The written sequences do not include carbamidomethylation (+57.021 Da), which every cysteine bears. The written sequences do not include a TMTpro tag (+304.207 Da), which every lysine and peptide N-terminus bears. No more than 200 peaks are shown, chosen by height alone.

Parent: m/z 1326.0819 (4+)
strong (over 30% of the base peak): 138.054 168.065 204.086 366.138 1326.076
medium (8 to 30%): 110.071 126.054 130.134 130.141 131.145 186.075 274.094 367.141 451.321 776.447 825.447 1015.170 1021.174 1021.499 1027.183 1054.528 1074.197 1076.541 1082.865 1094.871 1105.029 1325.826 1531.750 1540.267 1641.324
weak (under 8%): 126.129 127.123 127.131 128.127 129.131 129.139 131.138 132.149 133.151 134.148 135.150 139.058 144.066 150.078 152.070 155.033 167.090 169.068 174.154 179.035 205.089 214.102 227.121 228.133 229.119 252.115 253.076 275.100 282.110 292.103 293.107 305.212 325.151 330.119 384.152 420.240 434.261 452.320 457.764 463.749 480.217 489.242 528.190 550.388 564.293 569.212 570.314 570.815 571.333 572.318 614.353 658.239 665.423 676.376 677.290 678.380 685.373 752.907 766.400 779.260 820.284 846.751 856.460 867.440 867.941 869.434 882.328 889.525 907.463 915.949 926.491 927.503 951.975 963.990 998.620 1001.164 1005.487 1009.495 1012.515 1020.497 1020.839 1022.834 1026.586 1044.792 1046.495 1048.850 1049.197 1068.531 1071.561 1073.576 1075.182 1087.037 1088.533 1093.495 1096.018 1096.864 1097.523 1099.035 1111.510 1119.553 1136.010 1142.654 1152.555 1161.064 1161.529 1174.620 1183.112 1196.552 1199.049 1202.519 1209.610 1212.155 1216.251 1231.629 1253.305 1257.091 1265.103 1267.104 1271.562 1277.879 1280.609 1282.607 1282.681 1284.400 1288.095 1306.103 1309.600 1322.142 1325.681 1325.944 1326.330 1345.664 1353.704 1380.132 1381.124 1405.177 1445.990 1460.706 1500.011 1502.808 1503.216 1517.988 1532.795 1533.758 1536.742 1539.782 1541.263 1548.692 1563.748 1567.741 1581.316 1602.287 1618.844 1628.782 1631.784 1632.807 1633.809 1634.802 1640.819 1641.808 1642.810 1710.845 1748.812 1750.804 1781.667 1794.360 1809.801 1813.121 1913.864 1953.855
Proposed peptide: DGSIVIHNLDYSDNGTFTCDVK with an N-glycan of about 2223 Da, composition not settled 90%
Neutral mass: 5300.298 Da
Assignments: 110.07 is immonium H; 126.13 is reporter ion; 127.12 is reporter ion; 127.13 is reporter ion; 128.13 is reporter ion; 129.13 is reporter ion; 129.14 is reporter ion; 130.13 is reporter ion; 130.14 is reporter ion; 131.14 is reporter ion; 131.15 is reporter ion; 132.15 is reporter ion; 133.15 is reporter ion; 134.15 is reporter ion; 135.15 is reporter ion; 138.05 is HexNAc fragment; 139.06 is HexNAc fragment isotope; 144.07 is HexNAc fragment; 168.07 is HexNAc-2H2O; 169.07 is HexNAc-2H2O isotope; 186.08 is HexNAc-H2O; 204.09 is HexNAc; 205.09 is HexNAc isotope; 228.13 is internal NL; 229.12 is internal LD; 305.21 is whole tag; 366.14 is HexHexNAc; 367.14 is HexHexNAc isotope; 420.24 is b1; 451.32 is y1; 480.22 is internal HNLD; 528.19 is Hex2HexNAc; 550.39 is y2; 570.82 is b8(2+); 665.42 is y3; 766.40 is b11(2+); 776.45 is b5; 825.45 is y4; 889.53 is b6; 926.49 is y5; 1026.59 is b7; 1068.53 is b17-NH3(2+); 1073.58 is y6; 1199.05 is b19-NH3(2+); 1216.25 is Y3(3+); 1231.63 is y8; 1265.10 is b20(2+); 1539.78 is Y0(2+); 1641.32 is Y1(2+)

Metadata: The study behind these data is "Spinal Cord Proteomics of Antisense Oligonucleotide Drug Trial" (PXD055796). This one is from Homo sapiens. Sample details: run type: fraction series; material: spinal cord tissue; extract: high-pH reversed-phase peptide fraction; fraction: 60. Protein cleavage by trypsin. MS2 spectra: HCD, acquired on Orbitrap Astral.